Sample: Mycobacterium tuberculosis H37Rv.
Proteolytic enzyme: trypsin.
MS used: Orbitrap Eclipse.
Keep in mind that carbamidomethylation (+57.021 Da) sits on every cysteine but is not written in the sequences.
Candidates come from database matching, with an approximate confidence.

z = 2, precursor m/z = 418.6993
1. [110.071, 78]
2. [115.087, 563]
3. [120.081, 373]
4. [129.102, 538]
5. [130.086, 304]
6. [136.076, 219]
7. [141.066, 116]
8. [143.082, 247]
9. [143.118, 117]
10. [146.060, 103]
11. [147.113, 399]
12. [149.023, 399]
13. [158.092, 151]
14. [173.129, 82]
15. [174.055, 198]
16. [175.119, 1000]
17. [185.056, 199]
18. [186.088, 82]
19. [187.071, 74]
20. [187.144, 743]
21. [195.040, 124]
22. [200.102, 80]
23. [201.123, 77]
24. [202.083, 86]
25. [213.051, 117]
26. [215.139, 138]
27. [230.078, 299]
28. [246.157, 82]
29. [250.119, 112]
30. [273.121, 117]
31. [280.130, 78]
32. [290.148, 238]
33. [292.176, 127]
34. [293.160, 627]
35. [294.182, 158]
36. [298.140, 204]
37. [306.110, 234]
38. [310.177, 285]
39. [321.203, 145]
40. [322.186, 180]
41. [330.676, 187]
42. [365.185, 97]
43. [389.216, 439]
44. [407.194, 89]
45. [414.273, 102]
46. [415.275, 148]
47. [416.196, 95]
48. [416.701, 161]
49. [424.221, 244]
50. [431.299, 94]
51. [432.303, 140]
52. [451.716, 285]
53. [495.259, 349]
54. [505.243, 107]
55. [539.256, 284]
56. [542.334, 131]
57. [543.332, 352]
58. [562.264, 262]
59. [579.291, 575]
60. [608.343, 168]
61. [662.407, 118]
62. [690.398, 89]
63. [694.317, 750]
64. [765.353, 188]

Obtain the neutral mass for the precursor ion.
835.384 Da = 2 × (m/z − 1.00728).

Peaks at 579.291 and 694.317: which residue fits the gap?
Here the gap is 115.026, a match for aspartate (D) with its residue mass of 115.027.

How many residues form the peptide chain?
It has 7 residues.

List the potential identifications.
AADW(+3.99)VDR
Posterior probability: 0.90

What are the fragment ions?
115.087 is a(2) | 143.082 is b(2) | 158.092 is y(1)-NH3 | 175.119 is y(1) | 273.121 is y(2)-NH3 | 290.148 is y(2) | 389.216 is y(3) | 562.264 is y(4)-NH3 | 579.291 is y(4) | 694.317 is y(5) | 765.353 is y(6)

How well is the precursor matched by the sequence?
That is an error of +1.9 ppm, since the calculated m/z is 418.6985.

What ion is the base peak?
Ion: y(1). m/z: 175.119. Corresponds to the last residue (R), charge 1+.

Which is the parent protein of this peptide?
Inorganic pyrophosphatase (ppa, P9WI55), residues 137 to 143.

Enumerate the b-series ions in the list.
b2.